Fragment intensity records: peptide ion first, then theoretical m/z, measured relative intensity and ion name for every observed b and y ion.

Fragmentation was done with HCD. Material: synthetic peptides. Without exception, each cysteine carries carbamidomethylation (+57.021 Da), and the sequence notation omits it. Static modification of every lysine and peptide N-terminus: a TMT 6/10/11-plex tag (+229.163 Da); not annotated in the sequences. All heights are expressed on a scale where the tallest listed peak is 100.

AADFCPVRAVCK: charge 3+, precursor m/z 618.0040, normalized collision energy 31
301.207|8 [b1]
372.244|5 [b2]
376.276|17 [y1]
487.271|68 [b3]
529.821|5 [y7++]
536.306|22 [y2]
573.800|14 [b8++]
609.319|5 [b9++]
609.836|7 [y8++]
634.340|12 [b4]
635.375|12 [y3]
683.370|100 [y9++]
706.412|20 [y4]
740.884|8 [y10++]
776.402|15 [y11++]
794.370|25 [b5]
862.513|3 [y5]
990.492|4 [b7]

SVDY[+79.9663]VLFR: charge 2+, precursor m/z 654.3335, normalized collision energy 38
175.119|100 [y1]
317.202|28 [b1]
322.187|38 [y2]
416.271|17 [b2]
435.271|12 [y3]
531.298|77 [b3]
534.340|6 [y4]
774.327|57 [b4]
777.370|48 [y5]
873.396|56 [b5]
892.396|14 [y6]
986.480|39 [b6]
991.465|14 [y7]
1133.548|19 [b7]

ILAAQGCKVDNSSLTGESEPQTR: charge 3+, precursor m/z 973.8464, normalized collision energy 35
175.119|33 [y1]
276.167|7 [y2]
343.254|80 [b1]
404.225|3 [y3]
456.338|49 [b2]
501.278|100 [y4]
527.375|46 [b3]
598.413|26 [b4]
630.321|8 [y5]
650.894|19 [b8++]
700.428|14 [b9++]
717.353|32 [y6]
726.471|16 [b5]
757.942|51 [b10++]
783.493|6 [b6]
814.963|13 [b11++]
846.395|6 [y7]
858.479|8 [b12++]
901.995|18 [b13++]
903.417|22 [y8]
943.523|9 [b7]
958.537|12 [b14++]
989.008|3 [y16++]
1004.464|28 [y9]
1009.061|8 [b15++]
1037.572|6 [b16++]
1097.534|13 [y18++]
1102.093|9 [b17++]
1117.548|12 [y10]
1145.609|8 [b18++]
1161.563|8 [y19++]
1197.082|9 [y20++]
1204.580|18 [y11]
1210.131|11 [b19++]
1232.600|20 [y21++]
1289.142|20 [y22++]
1291.612|18 [y12]
1373.210|8 [b22++]
1405.655|68 [y13]
1520.682|24 [y14]
1619.751|12 [y15]

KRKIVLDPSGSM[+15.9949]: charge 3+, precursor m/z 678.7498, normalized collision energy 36
166.053|36 [y1]
253.085|14 [y2]
310.107|5 [y3]
494.192|17 [y5]
607.439|2 [b4++]
646.360|10 [y10++]
713.515|5 [b6++]
771.029|100 [b7++]
863.071|7 [b9++]
891.582|10 [b10++]
935.098|2 [b11++]

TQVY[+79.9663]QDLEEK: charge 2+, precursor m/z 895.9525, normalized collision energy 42
331.218|70 [b1]
376.276|70 [y1]
459.276|100 [b2]
505.318|44 [y2]
558.345|51 [b3]
634.361|27 [y3]
747.445|44 [y4]
801.375|15 [b4]
862.472|17 [y5]
929.433|7 [b5]
990.531|7 [y6]
1044.460|26 [b6]
1157.544|4 [b7]
1233.560|3 [y7]
1286.587|5 [b8]

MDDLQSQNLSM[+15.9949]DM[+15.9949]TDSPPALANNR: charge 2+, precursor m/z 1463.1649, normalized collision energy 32
175.119|6 [y1]
289.162|5 [y2]
361.211|7 [b1]
403.205|11 [y3]
474.242|19 [y4]
476.238|26 [b2]
587.326|9 [y5]
591.265|53 [b3]
658.363|2 [y6]
704.349|15 [b4]
755.416|10 [y7]
832.407|32 [b5]
852.469|52 [y8]
919.439|9 [b6]
939.501|100 [y9]
1047.498|13 [b7]
1054.528|9 [y10]
1155.575|6 [y11]
1161.541|15 [b8]
1274.625|16 [b9]
1302.611|9 [y12]
1361.657|5 [b10]
1623.719|4 [b12]